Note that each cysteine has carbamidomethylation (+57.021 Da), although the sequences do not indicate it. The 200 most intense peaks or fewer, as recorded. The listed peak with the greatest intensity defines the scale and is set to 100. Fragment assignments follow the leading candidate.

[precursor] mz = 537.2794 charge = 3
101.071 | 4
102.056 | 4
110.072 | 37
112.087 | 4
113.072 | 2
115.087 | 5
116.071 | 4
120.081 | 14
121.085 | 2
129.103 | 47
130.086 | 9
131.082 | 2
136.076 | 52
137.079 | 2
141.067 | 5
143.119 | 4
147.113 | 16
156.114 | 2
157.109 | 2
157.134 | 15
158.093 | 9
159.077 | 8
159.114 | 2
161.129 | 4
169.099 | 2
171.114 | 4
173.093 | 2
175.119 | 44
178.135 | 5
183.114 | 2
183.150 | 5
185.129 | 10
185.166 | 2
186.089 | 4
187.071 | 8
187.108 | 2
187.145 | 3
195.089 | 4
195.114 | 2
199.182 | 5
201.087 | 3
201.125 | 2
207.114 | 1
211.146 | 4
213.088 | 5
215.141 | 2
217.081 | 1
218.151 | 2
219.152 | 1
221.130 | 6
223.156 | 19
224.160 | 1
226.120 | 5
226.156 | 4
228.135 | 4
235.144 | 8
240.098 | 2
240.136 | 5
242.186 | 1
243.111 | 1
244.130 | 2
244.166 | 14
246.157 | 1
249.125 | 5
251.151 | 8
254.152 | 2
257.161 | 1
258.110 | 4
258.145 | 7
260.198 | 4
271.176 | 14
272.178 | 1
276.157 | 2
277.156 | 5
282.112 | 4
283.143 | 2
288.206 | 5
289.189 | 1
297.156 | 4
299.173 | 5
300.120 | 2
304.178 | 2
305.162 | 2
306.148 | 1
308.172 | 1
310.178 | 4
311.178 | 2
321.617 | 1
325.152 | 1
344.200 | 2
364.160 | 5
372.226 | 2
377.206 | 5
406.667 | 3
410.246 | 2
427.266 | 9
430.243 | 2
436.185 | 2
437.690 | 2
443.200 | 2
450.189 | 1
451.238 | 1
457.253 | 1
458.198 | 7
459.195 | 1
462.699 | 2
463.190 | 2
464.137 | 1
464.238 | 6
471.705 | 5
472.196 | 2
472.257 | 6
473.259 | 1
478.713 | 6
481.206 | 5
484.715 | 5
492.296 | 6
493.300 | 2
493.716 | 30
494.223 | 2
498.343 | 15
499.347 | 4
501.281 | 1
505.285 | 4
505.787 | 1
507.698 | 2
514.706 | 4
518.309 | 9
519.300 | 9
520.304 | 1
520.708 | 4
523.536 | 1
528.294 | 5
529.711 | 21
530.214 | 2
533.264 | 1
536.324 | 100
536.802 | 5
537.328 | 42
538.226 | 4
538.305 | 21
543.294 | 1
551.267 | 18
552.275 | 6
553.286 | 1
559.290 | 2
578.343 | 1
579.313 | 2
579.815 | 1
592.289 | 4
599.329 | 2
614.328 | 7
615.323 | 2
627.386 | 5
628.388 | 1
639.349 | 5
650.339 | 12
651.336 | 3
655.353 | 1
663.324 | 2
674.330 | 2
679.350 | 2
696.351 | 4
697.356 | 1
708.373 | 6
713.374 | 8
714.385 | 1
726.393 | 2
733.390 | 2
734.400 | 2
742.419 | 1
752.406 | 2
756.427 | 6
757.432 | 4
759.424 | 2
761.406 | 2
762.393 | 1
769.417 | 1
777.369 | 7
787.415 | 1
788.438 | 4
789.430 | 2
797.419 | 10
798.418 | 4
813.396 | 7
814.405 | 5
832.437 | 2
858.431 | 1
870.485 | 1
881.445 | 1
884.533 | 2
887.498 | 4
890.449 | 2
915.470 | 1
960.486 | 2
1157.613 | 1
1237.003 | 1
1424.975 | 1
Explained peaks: [(101.071, "imm Q"), (102.056, "imm E"), (129.103, "y1-H2O"), (130.086, "y1-NH3"), (136.076, "imm Y"), (137.079, "imm Y isotope"), (147.113, "y1"), (169.099, "b2-NH3"), (254.152, "b5-NH3^2+"), (258.145, "y2-H2O"), (276.157, "y2"), (282.112, "int(PDS-H2O)"), (297.156, "b3-NH3"), (299.173, "int(GQL)"), (300.120, "int(PDS)"), (377.206, "y3"), (410.246, "b4-NH3"), (427.266, "b4"), (464.238, "y4"), (533.264, "y5-H2O"), (551.267, "y5"), (552.275, "y5 isotope"), (592.289, "y11^2+"), (639.349, "b6"), (650.339, "y6"), (708.373, "b7-H2O"), (726.393, "b7"), (797.419, "b8"), (798.418, "b8 isotope"), (813.396, "y7"), (814.405, "y7 isotope"), (960.486, "b9")]
Best match: KGQLPDSAYVSSTEK
Conf.: strong, 90%
Calculated monoisotopic mass: 1608.7995 Da
Intensity explained: 24%
Bonds covered: 10 of 14
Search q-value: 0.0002
Protein: Mitochondrial import inner membrane translocase subunit tim50 (tim50, Q874C1)
Residues the ladder does not order: K1-L4, P5-D6

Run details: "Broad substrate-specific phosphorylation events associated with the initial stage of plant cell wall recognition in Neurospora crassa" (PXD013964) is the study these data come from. The sample was sourced from Neurospora crassa. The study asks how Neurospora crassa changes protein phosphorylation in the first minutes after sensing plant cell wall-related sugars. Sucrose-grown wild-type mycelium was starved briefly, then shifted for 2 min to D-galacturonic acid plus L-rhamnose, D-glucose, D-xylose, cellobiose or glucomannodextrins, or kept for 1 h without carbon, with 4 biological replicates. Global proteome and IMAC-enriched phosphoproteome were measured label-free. Sample conditions: strain: FGSC 2489; genotype: wild type; medium: Vogel's salts, pre-grown on 2% sucrose; treatment: D-galacturonic acid + L-rhamnose; dose: 1 mM each; time: 2 minute. Proteolysis was carried out with trypsin. Spectrometer: Q Exactive.